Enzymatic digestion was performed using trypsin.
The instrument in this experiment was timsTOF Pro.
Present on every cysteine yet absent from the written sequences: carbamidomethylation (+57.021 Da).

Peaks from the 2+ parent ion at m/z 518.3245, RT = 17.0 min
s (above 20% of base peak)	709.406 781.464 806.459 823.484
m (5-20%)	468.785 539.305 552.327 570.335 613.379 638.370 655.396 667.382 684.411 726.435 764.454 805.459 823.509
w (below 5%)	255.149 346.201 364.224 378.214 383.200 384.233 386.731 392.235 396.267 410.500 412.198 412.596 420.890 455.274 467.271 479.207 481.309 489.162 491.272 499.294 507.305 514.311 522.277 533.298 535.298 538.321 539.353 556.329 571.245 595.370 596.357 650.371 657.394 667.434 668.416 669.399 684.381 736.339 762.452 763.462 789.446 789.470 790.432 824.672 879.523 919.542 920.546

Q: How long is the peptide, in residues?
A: It has 9 residues.

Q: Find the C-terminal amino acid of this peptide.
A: Arginine [R].

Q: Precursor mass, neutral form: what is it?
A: Mass (neutral) 1034.634 Da, computed as (m/z − 1.00728) × 2.

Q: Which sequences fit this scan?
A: VIPAVQRPR (99%)

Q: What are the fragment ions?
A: 384.233 internal VQR | 468.785 y(8)++ | 538.321 y(4)-H2O | 539.305 y(4)-NH3 | 556.329 y(4) | 638.370 y(5)-NH3 | 655.396 y(5) | 709.406 y(6)-NH3 | 726.435 y(6) | 806.459 y(7)-NH3 | 823.484 y(7) | 919.542 y(8)-NH3

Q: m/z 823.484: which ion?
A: The m/z 823.484 peak is y(7), meaning the last 7 residues (PAVQRPR), charge 1+.

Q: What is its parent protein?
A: Alpha-2-macroglobulin-like (LOC113048781, A0A6P6K2K7, Carassius auratus), residues 26 to 34.